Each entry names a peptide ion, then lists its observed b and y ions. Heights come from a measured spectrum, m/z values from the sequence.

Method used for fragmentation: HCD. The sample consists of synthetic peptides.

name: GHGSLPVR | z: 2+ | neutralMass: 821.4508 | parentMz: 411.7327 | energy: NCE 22
m/z;Relative;label
175.119;5;y1
195.088;62;b2
252.109;7;b3
339.141;2;b4
371.240;9;y3
383.222;16;y7++
452.225;4;b5
484.324;4;y4
571.356;12;y5
628.378;100;y6
648.346;1;b7

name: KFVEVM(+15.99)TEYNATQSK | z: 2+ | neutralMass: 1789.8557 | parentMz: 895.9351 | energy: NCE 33
m/z;Relative;label
147.113;30;y1
234.145;100;y2
276.171;53;b2
362.203;47;y3
375.239;62;b3
463.251;73;y4
504.282;43;b4
534.288;48;y5
603.350;77;b5
648.331;48;y6
664.813;18;b11++
750.385;17;b6
811.394;65;y7
851.433;8;b7
940.437;38;y8
980.476;24;b8
1041.485;82;y9
1143.539;13;b9
1188.520;64;y10
1257.582;13;b10
1287.589;39;y11
1328.619;13;b11
1416.631;37;y12
1429.667;9;b12
1515.700;27;y13
1557.725;5;b13
1662.768;6;y14

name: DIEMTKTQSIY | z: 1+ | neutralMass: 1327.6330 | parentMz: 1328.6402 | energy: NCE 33
m/z;Relative;label
182.081;2;y1
229.118;34;b2
358.161;100;b3
382.197;1;y3
489.201;28;b4
510.256;3;y4
590.249;33;b5
611.304;1;y5
718.344;6;b6
739.398;22;y6
819.392;43;b7
840.446;8;y7
947.450;12;b8
971.487;4;y8
1034.482;9;b9
1100.529;2;y9
1147.566;5;b10

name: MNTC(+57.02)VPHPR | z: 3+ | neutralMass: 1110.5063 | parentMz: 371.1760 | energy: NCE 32
m/z;Relative;label
175.119;11;y1
205.119;2;y3++
246.091;3;b2
253.645;12;y4++
272.172;35;y2
303.180;1;y5++
347.138;1;b3
383.195;1;y6++
409.231;9;y3
433.719;1;y7++
506.283;100;y4
605.352;15;y5
765.382;12;y6
866.430;1;y7

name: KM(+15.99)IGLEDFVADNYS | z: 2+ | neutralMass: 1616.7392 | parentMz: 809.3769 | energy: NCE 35
m/z;Relative;label
269.113;59;y2
276.138;20;b2
383.156;6;y3
389.222;18;b3
402.202;13;b7++
446.243;9;b4
475.736;9;b8++
559.327;25;b5
675.324;11;b12++
688.370;21;b6
756.856;5;b13++
803.397;85;b7
950.465;100;b8
1049.534;47;b9
1120.571;11;b10
1235.598;17;b11
1349.641;12;b12

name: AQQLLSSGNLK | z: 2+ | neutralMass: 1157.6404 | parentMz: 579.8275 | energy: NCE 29
m/z;Relative;label
147.113;7;y1
200.103;78;b2
260.197;7;y2
328.162;55;b3
359.708;2;y7++
374.240;3;y3
431.261;14;y4
441.246;20;b4
480.280;4;y9++
518.293;30;y5
544.309;1;y10++
554.330;5;b5
605.325;100;y6
718.409;97;y7
831.493;73;y8
959.552;88;y9

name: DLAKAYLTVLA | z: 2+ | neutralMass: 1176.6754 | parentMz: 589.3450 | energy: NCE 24
m/z;Relative;label
203.139;85;y2
229.118;7;b2
300.155;2;b3
302.207;7;y3
403.255;3;y4
428.250;4;b4
438.745;13;b8++
488.279;27;b9++
499.287;2;b5
516.339;2;y5
544.821;14;b10++
662.351;4;b6
775.435;10;b7
876.483;31;b8
949.572;5;y9
975.551;100;b9
1088.635;1;b10

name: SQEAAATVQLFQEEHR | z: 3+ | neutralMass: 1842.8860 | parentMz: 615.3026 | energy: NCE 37
m/z;Relative;label
175.119;42;y1
216.098;74;b2
312.178;44;y2
345.140;17;b3
423.199;7;y6++
441.220;21;y3
479.741;3;y7++
487.215;3;b5
543.770;3;y8++
570.263;23;y4
593.304;4;y9++
643.828;2;y10++
698.322;51;y5
845.390;100;y6
958.474;75;y7
1086.533;71;y8
1185.601;28;y9
1286.649;21;y10
1357.686;9;y11
1428.723;2;y12

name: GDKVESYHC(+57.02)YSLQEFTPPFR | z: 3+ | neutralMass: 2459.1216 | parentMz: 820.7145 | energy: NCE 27
m/z;Relative;label
173.056;2;b2
175.119;6;y1
258.650;17;y4++
301.151;4;b3
400.219;21;b4
419.240;6;y3
458.712;6;b8++
511.259;6;y8++
516.293;100;y4
529.262;12;b5
538.727;10;b9++
616.294;3;b6
617.341;45;y5
620.259;11;b10++
663.775;23;b11++
720.317;19;b12++
764.409;64;y6
772.864;4;y12++
779.357;6;b7
784.346;47;b13++
841.393;15;y13++
848.867;45;b14++
893.452;60;y7
916.416;11;b8
922.401;22;b15++
966.441;13;y15++
972.925;33;b16++
1021.510;49;y8
1030.962;21;y16++
1076.447;4;b9
1080.496;19;y17++
1134.594;12;y9
1221.626;14;y10
1239.510;4;b10
1326.542;6;b11
1384.690;9;y11
1439.626;8;b12
1544.720;6;y12

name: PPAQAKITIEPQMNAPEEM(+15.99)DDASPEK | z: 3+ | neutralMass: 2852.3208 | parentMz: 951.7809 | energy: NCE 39
m/z;Relative;label
147.113;18;y1
195.113;13;b2
266.150;20;b3
276.155;13;y2
373.208;100;y3
394.208;43;b4
460.240;42;y4
465.246;42;b5
525.303;8;b10++
531.277;24;y5
573.830;6;b11++
593.341;61;b6
632.256;7;y11++
637.859;13;b12++
646.304;19;y6
706.425;16;b7
761.331;12;y7
807.472;24;b8
908.367;8;y8
920.556;13;b9
1049.599;39;b10
1166.452;7;y10
1263.505;20;y11

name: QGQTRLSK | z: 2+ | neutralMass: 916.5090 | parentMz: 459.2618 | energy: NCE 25
m/z;Relative;label
147.113;100;y1
186.087;15;b2
234.145;45;y2
347.229;10;y3
386.209;83;b7++
395.233;13;y7++
604.378;17;y5
684.379;9;b6
732.436;29;y6
771.411;42;b7
789.458;47;y7